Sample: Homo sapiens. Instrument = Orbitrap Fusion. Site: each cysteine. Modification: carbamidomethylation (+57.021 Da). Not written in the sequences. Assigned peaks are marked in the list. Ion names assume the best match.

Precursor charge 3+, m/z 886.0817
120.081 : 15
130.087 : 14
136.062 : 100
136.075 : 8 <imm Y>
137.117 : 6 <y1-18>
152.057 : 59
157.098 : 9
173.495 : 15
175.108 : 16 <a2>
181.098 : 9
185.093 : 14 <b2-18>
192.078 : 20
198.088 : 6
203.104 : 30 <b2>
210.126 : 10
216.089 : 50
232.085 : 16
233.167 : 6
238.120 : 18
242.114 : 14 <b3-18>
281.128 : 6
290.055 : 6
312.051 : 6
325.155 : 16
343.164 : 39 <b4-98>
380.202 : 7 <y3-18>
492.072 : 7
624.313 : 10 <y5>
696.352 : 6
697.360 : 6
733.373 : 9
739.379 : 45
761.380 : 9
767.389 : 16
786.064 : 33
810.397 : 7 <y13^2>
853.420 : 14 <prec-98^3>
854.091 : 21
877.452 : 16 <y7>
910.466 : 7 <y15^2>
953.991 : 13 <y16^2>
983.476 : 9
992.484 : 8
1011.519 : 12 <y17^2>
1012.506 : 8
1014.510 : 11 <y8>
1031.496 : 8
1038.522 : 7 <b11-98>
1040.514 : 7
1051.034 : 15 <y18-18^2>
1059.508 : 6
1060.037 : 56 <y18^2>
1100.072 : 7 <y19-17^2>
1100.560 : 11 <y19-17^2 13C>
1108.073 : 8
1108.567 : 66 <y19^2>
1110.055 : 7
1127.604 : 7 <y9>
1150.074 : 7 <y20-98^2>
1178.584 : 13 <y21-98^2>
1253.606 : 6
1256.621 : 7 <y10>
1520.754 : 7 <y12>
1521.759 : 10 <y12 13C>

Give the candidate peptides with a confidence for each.
TTGT[+79.9663]PPDSSLVTYELHSR[+10.0083]PEQDK[+8.0142] - almost certain, 98%

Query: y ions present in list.
y5, y7, y8, y9, y10, y12, y13, y15, y16, y17, y18 and y19.

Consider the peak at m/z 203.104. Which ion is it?
m/z 203.104: b2, the first 2 residues (TT), charge 1+.

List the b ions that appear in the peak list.
b2.

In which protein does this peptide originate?
Dynactin subunit 2 (DCTN2, Q13561), residues 195 to 217.